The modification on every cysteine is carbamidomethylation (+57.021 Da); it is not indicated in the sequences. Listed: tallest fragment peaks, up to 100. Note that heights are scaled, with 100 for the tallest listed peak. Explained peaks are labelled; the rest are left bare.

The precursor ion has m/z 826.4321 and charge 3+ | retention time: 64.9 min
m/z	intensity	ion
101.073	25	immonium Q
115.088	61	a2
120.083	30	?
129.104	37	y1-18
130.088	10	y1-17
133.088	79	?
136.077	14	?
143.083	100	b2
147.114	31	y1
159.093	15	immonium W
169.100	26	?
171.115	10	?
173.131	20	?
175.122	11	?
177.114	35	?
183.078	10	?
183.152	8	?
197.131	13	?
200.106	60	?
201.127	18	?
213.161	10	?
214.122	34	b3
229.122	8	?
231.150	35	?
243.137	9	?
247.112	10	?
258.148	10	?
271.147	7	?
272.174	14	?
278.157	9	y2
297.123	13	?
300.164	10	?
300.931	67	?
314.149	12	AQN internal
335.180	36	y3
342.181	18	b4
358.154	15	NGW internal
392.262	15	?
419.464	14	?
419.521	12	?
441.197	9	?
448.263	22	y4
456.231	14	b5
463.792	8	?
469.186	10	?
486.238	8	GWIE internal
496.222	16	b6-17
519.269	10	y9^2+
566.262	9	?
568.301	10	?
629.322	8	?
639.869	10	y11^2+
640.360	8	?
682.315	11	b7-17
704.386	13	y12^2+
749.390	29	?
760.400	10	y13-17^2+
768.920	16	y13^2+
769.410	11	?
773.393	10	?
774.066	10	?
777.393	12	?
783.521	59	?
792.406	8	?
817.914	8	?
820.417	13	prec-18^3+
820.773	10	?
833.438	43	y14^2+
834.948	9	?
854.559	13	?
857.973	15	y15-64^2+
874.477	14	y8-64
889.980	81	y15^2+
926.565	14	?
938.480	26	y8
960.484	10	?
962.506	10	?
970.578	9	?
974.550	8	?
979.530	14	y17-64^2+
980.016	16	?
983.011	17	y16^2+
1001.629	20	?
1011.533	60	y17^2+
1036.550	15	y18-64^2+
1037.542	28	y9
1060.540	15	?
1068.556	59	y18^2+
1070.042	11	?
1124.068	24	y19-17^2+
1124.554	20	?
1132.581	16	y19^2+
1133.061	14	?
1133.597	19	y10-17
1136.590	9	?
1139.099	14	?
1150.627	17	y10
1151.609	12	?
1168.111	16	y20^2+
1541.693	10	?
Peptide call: AAAQNGWIEEEKIVM(+15.99)ETLLGMK
Chance of being right: 99%
Mods: oxidation on M15; Calculated mass: 2476.2342 Da; Error: +16.2 ppm; Share of listed intensity explained: 50%; Backbone bonds with an ion: 17 of 21; Organism: Brochothrix thermosphacta

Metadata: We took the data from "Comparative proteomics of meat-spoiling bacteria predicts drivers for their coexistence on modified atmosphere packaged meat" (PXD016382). Sample conditions: material: bacterial cells; medium: meat simulation medium; time: exponential growth phase. Peptides were produced with trypsin as the protease. Fragment spectra were generated by HCD and measured on Q Exactive HF-X.